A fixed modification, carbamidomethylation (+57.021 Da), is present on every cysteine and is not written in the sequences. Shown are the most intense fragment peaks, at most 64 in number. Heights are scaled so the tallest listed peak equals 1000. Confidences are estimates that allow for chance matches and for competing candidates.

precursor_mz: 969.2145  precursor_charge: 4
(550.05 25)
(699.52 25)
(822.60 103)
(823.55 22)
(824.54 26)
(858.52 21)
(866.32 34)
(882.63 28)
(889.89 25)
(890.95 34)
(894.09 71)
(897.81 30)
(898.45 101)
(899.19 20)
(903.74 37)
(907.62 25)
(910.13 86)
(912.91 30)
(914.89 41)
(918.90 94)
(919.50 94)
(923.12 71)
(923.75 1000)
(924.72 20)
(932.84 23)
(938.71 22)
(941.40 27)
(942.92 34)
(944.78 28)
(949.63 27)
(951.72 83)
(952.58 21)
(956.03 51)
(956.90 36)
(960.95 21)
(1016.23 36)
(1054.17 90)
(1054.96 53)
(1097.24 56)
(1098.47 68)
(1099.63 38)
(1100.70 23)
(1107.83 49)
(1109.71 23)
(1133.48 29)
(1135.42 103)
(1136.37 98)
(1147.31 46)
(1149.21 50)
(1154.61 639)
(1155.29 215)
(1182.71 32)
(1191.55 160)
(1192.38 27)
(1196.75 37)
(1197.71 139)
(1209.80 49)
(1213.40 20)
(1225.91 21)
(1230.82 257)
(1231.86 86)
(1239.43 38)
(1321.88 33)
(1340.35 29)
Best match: AITQGDEDM[Oxidation]QVAEAGQPFKESLDLSVFEPDHINVK
Match probability: 90%
Could also be: none close
Monoisotopic mass: 3872.8415 Da | Mass error: -3.2 ppm | Measured neutral mass: 3872.829 Da | Order not shown by the fragments: A1-Q4, D6-E7, D8-Q10, V11-Q16, P17-S25, V26-F27, P29-K35
Ions assigned:
822.60 → y7
823.55 → y7 M+1
923.75 → y25 3+
951.72 → y8
952.58 → y8 M+1
1054.17 → y28 3+
1107.83 → y19 2+
1135.42 → y30 3+
1154.61 → y31 3+
1197.71 → y10

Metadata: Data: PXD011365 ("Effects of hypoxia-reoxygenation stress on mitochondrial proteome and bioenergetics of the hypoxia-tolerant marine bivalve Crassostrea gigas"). The sample material stems from Magallana gigas. Conditions of this sample: material: gill mitochondria; extract: phosphoprotein-enriched mitochondrial proteins. Protease: trypsin. Fragments were measured at unit resolution, so match them within 0.5 m/z.